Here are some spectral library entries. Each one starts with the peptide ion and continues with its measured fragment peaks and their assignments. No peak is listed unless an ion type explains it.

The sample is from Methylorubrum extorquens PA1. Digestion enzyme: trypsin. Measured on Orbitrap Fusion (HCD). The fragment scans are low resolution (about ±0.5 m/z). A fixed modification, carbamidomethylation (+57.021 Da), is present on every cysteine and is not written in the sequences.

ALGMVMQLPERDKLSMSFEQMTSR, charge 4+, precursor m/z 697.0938
157.07 75 a(2) or y(1)-H2O
185.22 26 b(2)
242.07 29 b(3)
363.14 12 y(3)
373.03 14 b(4)
494.29 17 y(4)
622.26 17 y(5)
728.68 10 y(18)+++
751.48 12 y(6)
772.43 67 y(19)+++
805.16 54 y(20)+++
868.09 100 y(22)+++
898.39 19 y(7)
899.36 8 y(7) M+1
971.74 62 y(16)++
985.52 15 y(8)
1028.17 41 y(17)++
1092.51 44 y(18)++
1157.98 30 y(19)++
1203.55 15 y(10)
1207.53 20 y(20)++
Est. probability: 0.99

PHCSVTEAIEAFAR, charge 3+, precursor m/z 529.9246
120.19 13 imm(F)
157.11 7 y(1)-H2O
175.08 16 y(1)
235.25 17 b(2)
246.02 10 y(2)
376.14 7 y(3)-NH3
393.18 23 y(3)
406.27 14 b(7)++
441.84 20 b(8)++
464.27 73 y(4)
465.24 8 y(4) M+1
482.00 24 b(4)
489.36 13 b(9)-H2O++
581.35 17 b(5)
593.38 100 y(5)
594.38 32 y(5) M+1
597.38 7 y(11)++
664.35 16 b(6)-H2O
682.09 42 b(6)
706.52 37 y(6)
777.34 14 y(7)
778.51 9 y(7) M+1
811.40 22 b(7)
882.35 33 b(8)
883.32 13 b(8) M+1
906.64 8 y(8)
Est. probability: 0.99